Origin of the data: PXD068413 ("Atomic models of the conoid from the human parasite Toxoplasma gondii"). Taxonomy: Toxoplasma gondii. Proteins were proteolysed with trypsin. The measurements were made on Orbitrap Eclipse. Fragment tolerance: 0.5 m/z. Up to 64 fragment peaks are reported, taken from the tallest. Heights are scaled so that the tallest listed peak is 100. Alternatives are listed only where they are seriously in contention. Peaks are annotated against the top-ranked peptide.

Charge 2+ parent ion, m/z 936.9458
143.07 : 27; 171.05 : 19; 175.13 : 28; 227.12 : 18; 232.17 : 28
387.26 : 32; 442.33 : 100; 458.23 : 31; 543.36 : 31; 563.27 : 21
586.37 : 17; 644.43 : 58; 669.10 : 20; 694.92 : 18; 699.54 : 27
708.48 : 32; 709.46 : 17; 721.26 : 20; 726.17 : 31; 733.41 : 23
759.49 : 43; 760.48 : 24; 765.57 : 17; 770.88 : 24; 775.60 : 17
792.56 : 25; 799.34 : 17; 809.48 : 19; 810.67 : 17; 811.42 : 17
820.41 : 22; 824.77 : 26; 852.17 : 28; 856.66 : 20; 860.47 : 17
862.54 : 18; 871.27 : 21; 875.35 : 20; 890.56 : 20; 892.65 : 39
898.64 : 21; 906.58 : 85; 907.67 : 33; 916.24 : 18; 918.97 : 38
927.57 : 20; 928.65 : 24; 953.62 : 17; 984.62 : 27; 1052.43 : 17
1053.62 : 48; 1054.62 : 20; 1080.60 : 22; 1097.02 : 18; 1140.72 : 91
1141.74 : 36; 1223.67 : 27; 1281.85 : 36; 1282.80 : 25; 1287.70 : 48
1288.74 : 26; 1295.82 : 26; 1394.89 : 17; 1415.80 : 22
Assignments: y4 (442.33), y10 (1140.72), y8 (906.58), y6 (644.43), y11 (1287.70), y9 (1053.62), y7 (759.49), y16-H2O++ (892.65), y10 iso1 (1141.74), y8 iso1 (907.67), y12++ (708.48), b4 (387.26), b5 (458.23), y5 (543.36), y2 (232.17), y15++ (852.17), y1 (175.13), a2 (143.07), y12-H2O++ (699.54), y11 iso1 (1288.74), y7 iso1 (760.48), b7 (733.41), b8 (820.41), y12 (1415.80), y9 iso1 (1054.62), b2 (171.05), b6 (586.37)
Call: AVTDAQM[Oxidation]SFFDTTPLGR
Posterior probability: 0.99
Elemental formula: C81H125N21O28S
Mass error: +2.5 ppm
Share of listed intensity explained: 56%
Cleavages seen: 13 of 16
Source protein: ABC transporter transmembrane region domain-containing protein (TGME49_320460, S8FD11)
Protein positions: 1252-1268
Protein's organism: Toxoplasma gondii
Order not shown by the fragments: A1-V2, T3-D4, P14-L15